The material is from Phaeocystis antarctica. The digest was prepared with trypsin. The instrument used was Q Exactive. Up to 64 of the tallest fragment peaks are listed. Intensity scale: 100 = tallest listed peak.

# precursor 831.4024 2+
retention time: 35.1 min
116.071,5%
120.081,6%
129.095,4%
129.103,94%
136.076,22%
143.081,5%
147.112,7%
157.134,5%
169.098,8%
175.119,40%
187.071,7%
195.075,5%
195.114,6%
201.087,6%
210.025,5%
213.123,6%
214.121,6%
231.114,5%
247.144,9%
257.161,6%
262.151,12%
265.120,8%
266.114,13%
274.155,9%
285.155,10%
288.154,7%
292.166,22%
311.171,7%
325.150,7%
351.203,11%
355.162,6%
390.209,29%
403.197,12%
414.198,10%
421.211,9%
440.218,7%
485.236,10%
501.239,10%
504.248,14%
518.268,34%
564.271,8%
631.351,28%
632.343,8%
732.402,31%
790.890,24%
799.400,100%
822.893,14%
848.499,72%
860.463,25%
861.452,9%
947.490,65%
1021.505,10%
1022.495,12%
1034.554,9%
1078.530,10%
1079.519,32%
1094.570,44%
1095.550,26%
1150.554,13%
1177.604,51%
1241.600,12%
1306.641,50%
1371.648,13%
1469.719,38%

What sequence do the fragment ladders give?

The 2+ precursor ion, m/z 831.4024, has neutral mass 1660.790 Da.

y series read C-terminus first; origin at water plus a proton (19.018):
y1 175.119: +156.101 = R
y2 262.151: +87.032 = S
y3 390.209: +128.058 = Q
y4 518.268: +128.059 = Q
y5 631.351: +113.083 = L/I
y6 732.402: +101.051 = T
y7 860.463: +128.061 = Q
y8 947.490: +87.027 = S
y9 1094.570: +147.080 = F
y10 1241.600: +147.030 = M(+15.99)
Mass difference, last y ion to MH+: 420.20 = a gap, not read here

The b ions, taken from the N-terminus, build up from a proton (1.007):
b2 292.166: +291.159 = a gap that may be K + Y (this step gives no order)
b3 421.211: +129.045 = E

Result: [291.159 Da]EM(+15.99)FSQTLQQSR, incomplete where a mass is shown. Mass does not tell L from I, so L stands for either.

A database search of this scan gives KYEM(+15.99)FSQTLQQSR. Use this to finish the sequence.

The gap of 291.159 is KY, calculated 291.158.
Its calculated mass is 1660.788 Da, and the precursor gives 1660.790.

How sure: 99%
What each peak is:
y1	175.119
y2	262.151
y3	390.209
y4	518.268
y5	631.351
y6	732.402
y7	860.463
y8	947.490
y9	1094.570
y10	1241.600
b2	292.166
b3	421.211
y4-NH3	501.239
y10-CH4SO	1177.604
y11-CH4SO	1306.641
b2-H2O	274.155
b3-H2O	403.197
b4-CH4SO	504.248
prec-CH4SO(2+)	799.400
prec-NH3(2+)	822.893
immonium F	120.081
immonium Y	136.076